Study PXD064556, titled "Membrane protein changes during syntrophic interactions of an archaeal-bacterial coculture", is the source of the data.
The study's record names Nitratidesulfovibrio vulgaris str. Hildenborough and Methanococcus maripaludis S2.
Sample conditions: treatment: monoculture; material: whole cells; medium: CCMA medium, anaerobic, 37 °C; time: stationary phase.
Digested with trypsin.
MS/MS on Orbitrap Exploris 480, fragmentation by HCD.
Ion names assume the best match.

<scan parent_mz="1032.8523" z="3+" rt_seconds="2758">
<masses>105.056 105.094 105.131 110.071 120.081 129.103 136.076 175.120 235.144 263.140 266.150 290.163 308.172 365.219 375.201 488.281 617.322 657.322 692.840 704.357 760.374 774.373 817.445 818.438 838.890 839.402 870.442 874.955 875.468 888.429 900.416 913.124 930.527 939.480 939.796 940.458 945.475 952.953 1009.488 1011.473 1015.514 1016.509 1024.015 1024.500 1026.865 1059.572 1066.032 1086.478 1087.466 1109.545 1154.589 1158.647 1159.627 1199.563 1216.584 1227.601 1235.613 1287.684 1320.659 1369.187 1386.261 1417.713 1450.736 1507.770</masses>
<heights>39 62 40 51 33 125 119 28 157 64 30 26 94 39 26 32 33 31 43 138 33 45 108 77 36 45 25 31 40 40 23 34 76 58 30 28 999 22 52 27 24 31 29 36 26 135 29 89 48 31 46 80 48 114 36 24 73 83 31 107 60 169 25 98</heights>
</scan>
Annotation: Y immonium = 136.076 | y1 = 175.120 | a2 = 235.144 | b2 = 263.140 | internal PPA = 266.150 | internal VPPA = 365.219 | y3 = 375.201 | y4 = 488.281 | y5 = 617.322 | internal PPAVYE = 657.322 | y6 = 704.357 | y7 = 817.445 | y14²⁺ = 818.438 | y24³⁺ = 913.124 | y8 = 930.527 | y25³⁺ = 945.475 | y18-NH3²⁺ = 1016.509 | precursor-H2O³⁺ = 1026.865 | y9 = 1059.572 | y10 = 1158.647 | y21²⁺ = 1235.613 | y11 = 1287.684 | y23²⁺ = 1320.659 | y24²⁺ = 1369.187 | y25²⁺ = 1417.713 | y12 = 1450.736 | y13 = 1507.770
Proposed peptide: YVPPAVYEENGELKGYEVELISEIAER
ID confidence: confident, 99%
Close rivals: none
PTMs: none
Molecular formula: C140H214N32O47
Precursor mass error: +0.4 ppm
Intensity explained: 63%
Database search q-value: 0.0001
From protein: Solute-binding protein/glutamate receptor:Bacterial extracellular solute-binding protein, family 3 (yqiX, Q6LWS4)
Residues the ladder does not order: Y1-V2, A5-V6, Y7-L13, A25-E26